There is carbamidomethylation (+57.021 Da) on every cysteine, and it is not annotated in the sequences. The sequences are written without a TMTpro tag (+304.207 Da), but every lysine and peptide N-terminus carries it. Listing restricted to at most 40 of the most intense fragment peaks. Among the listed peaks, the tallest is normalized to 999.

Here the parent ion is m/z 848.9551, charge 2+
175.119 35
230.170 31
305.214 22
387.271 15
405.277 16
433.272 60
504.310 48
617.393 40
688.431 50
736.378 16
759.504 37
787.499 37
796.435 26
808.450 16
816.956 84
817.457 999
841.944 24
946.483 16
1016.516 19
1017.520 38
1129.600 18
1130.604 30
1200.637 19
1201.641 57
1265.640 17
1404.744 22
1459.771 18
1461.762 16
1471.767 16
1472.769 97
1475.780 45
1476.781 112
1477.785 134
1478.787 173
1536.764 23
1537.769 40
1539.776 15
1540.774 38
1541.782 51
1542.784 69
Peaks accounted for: {"175.119": "y1 +R", "387.271": "y3 +VL", "433.272": "b1 +Q", "504.310": "b2 +A", "617.393": "b3 +L", "688.431": "b4 +A", "787.499": "b5 +V", "1016.516": "y9-CH4SO", "1129.600": "y10-CH4SO", "1200.637": "y11-CH4SO", "405.277": "a1", "759.504": "a5", "816.956": "precursor-CH4SO^2+", "305.214": "tag ion"}
Best match: QALAVM[Oxidation]SCEVLR 90%
Mods: oxidation on M6; Intensity explained: 19%; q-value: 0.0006; Protein match: Coronin-7 (CORO7, P57737); Protein positions: 318-329; Precursor neutral mass: 1695.896 Da; Residues whose order the peaks leave open: M6-E9, V10-L11

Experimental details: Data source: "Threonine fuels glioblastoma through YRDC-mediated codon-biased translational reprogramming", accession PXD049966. The sample was prepared from Homo sapiens. The study asks how threonine and the tRNA t6A-modifying enzyme YRDC support elevated translation in glioblastoma stem cells. Proteomes of patient-derived glioblastoma stem cells grown in control or threonine-altered medium were compared using multiplexed TMTpro labelling. The sample was digested using trypsin. Fragment spectra were generated by HCD and measured on Orbitrap Fusion Lumos.